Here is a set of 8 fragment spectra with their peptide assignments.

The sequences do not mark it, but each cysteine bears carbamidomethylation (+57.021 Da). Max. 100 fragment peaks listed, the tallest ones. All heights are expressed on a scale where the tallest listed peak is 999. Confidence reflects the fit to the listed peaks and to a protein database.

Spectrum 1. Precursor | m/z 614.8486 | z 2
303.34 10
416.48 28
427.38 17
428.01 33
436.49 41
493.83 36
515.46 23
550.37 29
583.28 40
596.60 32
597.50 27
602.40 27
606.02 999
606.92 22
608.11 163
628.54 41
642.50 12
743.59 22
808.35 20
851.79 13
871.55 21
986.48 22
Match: ELDQDLVLKR
Estimated probability: 0.99
Modifications: none | Monoisotopic mass: 1227.6823 Da | Order taken from the database: K9-R10
Annotated peaks:
precursor-18^2+ 606.02
y7^2+ 436.49
y5 628.54
b5-18 583.28
y8^2+ 493.83
y9^2+ 550.37
y3 416.48
y4 515.46
y6 743.59
y7 871.55
y2 303.34

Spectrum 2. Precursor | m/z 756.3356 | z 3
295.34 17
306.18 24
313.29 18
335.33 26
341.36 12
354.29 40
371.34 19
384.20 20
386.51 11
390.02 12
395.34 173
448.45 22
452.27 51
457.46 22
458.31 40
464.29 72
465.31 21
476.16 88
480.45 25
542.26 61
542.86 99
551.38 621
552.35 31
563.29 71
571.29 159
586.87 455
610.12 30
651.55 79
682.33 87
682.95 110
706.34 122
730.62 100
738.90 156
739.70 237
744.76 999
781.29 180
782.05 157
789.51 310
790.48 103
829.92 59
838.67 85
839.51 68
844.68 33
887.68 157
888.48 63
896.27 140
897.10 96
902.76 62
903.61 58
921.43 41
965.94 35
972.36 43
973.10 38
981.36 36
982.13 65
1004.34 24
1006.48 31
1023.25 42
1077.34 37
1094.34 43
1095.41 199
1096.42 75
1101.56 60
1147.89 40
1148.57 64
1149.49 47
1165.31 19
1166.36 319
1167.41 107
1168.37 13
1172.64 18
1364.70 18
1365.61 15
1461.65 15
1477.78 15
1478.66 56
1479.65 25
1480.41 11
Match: GFTGIDDPYEAPTNPEVECR
Estimated probability: 0.99
Modifications: only the fixed ones | Monoisotopic mass: 2265.9848 Da | Order taken from the database: G1-T3, G4-I5, P8-Y9, P15-E16, E18-R20
Annotated peaks:
y9^2+ 551.38
y10^2+ 586.87
b11 1166.36
y6 789.51
b14^2+ 739.70
b10 1095.41
y13^2+ 781.29
y6^2+ 395.34
y15-18^2+ or y15-17^2+ 887.68
y15^2+ 896.27
b7 706.34
b13^2+ 682.95
b11 isotope 1167.41
y6 isotope 790.48
b5 476.16
y14^2+ 838.67
y11^2+ 651.55
b10 isotope 1096.42
y3 464.29
y4 563.29
y9 1101.56
b14 1478.66
y7^2+ 452.27
b5-18 458.31
y17^2+ 981.36
b14 isotope 1479.65
b3 306.18
y8 1004.34
y3 isotope 465.31
b13 1364.70
y10 1172.64
b13 isotope 1365.61

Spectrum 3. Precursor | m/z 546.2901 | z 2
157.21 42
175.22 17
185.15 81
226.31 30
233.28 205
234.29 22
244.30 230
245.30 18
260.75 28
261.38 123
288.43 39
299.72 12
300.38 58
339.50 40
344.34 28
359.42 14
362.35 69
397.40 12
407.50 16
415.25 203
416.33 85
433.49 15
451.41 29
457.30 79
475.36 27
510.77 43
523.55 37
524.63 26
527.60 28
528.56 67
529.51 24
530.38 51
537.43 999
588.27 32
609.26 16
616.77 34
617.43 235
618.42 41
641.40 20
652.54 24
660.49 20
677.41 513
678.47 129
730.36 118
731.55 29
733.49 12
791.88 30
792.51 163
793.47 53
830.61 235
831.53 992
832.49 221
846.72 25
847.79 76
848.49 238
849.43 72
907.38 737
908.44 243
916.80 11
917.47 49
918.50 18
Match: FITISNGDPK
Estimated probability: 0.99
Modifications: none | Monoisotopic mass: 1090.5659 Da | Order taken from the database: F1-I2, P9-K10
Annotated peaks:
precursor-18^2+ 537.43
y8 831.53
b8 848.49
y6 617.43
b8-18 830.61
y2 244.30
y8 isotope 832.49
a2 233.28
b2 261.38
y7 730.36
y4 416.33
b4-18 457.30
b8 isotope 849.43
b3 362.35
y5 530.38
y6 isotope 618.42
y2-18 226.31
y7 isotope 731.55
b3-18 344.34
b4 475.36
b7 733.49

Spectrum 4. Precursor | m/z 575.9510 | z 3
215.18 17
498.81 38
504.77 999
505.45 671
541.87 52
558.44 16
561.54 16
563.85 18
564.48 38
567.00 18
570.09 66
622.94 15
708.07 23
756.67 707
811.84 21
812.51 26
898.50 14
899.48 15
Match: ITPGIECHTHEYIR
Estimated probability: 0.90
Modifications: only the fixed ones | Monoisotopic mass: 1724.8304 Da | Order taken from the database: I1-T2, G4-T9, H10-R14
Annotated peaks:
y12^3+ 504.77
y12^2+ 756.67
b9^2+ 505.45
precursor-18^3+ 570.09
y11^2+ 708.07
b2 215.18

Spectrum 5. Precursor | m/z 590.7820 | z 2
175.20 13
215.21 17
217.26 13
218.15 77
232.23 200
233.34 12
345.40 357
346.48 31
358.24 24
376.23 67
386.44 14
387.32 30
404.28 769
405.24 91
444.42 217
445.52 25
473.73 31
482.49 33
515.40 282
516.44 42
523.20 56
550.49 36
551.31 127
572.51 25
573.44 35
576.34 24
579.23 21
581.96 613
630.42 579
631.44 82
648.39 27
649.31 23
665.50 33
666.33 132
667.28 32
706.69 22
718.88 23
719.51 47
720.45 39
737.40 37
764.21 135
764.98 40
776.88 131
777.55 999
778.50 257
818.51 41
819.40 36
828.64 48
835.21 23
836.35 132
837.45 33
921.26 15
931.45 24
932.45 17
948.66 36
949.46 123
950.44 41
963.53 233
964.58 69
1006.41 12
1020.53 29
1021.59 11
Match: CGWFDAVIGR
Estimated probability: 0.99
Modifications: only the fixed ones | Monoisotopic mass: 1179.5495 Da | Order taken from the database: none
Annotated peaks:
y7 777.55
b3 404.28
precursor-18^2+ 581.96
y6 630.42
y3 345.40
y5 515.40
y7 isotope 778.50
y8 963.53
y4 444.42
y2 232.23
b5 666.33
b7 836.35
b4 551.31
b8 949.46
b3 isotope 405.24
y6 isotope 631.44
b2 218.15
y8 isotope 964.58
a3 376.23
a4 523.20
y5 isotope 516.44
b7-18 818.51
b8 isotope 950.44
b6 737.40
b7 isotope 837.45
y8^2+ 482.49
b5 isotope 667.28
y9 1020.53
b5-18 648.39
y4 isotope 445.52
b8-18 931.45
y2-17 215.21
y1 175.20
y9 isotope 1021.59

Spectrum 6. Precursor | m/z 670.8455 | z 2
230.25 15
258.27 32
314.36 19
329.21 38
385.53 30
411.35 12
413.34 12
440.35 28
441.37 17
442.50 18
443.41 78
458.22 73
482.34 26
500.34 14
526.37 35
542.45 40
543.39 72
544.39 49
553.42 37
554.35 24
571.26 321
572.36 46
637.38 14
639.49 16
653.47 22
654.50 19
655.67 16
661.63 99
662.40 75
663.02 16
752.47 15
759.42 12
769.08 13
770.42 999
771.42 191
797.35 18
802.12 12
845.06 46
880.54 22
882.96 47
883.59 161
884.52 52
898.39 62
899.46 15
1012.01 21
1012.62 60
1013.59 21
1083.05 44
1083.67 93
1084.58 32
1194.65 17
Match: WAAELPETPAQK
Estimated probability: 0.99
Modifications: none | Monoisotopic mass: 1339.6772 Da | Order taken from the database: W1-A2, P6-T8, P9-Q11
Annotated peaks:
y7 770.42
b5 571.26
y7 isotope 771.42
y8 883.59
precursor-18^2+ 661.63
y10 1083.67
y4 443.41
b4 458.22
a5 543.39
b8 898.39
y9 1012.62
y8 isotope 884.52
b5 isotope 572.36
y10^2+ 542.45
b5-18 553.42
y5-18 526.37
y10 isotope 1084.58
b4-18 440.35
b8-18 880.54
y9 isotope 1013.59
b11 1194.65
b8 isotope 899.46

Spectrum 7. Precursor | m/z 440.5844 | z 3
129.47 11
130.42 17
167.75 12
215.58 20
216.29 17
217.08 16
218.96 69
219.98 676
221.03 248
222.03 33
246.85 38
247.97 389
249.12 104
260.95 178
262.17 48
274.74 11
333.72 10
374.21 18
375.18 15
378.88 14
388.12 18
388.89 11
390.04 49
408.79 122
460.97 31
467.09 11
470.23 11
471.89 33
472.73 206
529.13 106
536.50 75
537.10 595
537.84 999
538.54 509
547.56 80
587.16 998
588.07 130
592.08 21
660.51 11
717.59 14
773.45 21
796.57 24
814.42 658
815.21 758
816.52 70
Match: FVMKPGLSALEK
Estimated probability: 0.99
Modifications: none | Monoisotopic mass: 1318.7319 Da | Order taken from the database: F1-V2, P5-L7, S8-K12
Annotated peaks:
y11^2+ or b11^2+ 587.16
y8 814.42
y10^2+ 537.10
y5-18 or y10-17^2+ 529.13
y5 547.56
y9^2+ 471.89
b7 773.45

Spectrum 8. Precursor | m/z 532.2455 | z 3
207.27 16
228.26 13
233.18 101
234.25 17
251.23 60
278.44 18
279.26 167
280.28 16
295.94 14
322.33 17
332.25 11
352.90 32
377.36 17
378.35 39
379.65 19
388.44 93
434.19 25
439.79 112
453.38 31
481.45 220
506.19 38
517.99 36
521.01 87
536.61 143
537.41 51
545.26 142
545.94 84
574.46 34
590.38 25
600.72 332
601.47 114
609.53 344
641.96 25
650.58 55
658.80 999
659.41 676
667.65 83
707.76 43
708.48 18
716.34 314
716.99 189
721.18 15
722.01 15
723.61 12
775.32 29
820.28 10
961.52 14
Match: YDVQQWANHMFR
Estimated probability: 0.99
Modifications: none | Monoisotopic mass: 1593.7147 Da | Order taken from the database: M10-R12
Annotated peaks:
y10^2+ 658.80
y9^2+ 609.53
y11^2+ 716.34
y7^2+ 481.45
b2 279.26
y8^2+ 545.26
y10^3+ 439.79
y6^2+ 388.44
a2 251.23
b3 378.35
b4 506.19
y5^2+ 352.90
y3 453.38
y6 775.32
y4 590.38
y7 961.52

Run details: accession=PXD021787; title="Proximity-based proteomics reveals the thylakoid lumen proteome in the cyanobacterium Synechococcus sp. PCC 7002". Organisms in this study: Synechococcus sp. and Picosynechococcus sp. PCC 7002. Cleavage enzyme: trypsin. The instrument in this experiment was Q Exactive HF-X. Fragment m/z values are accurate only to about 0.5.